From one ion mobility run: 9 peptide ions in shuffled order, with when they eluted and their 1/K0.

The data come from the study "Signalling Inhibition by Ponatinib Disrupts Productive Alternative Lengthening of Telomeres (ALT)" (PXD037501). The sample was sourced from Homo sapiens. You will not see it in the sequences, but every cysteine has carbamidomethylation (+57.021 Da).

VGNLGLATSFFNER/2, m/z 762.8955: 73.8 min, 1/K0 0.988
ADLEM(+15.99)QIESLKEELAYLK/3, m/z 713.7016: 82.6 min, 1/K0 0.910
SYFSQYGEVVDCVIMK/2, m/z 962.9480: 78.3 min, 1/K0 1.108
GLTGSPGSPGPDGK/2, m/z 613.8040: 16.6 min, 1/K0 0.841
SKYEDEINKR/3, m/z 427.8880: 11.3 min, 1/K0 0.702
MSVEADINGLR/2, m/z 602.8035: 44.9 min, 1/K0 0.854
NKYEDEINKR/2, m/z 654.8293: 12.2 min, 1/K0 0.881
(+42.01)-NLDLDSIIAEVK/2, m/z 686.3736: 85.4 min, 1/K0 0.958
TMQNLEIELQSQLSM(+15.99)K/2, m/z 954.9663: 71.1 min, 1/K0 1.084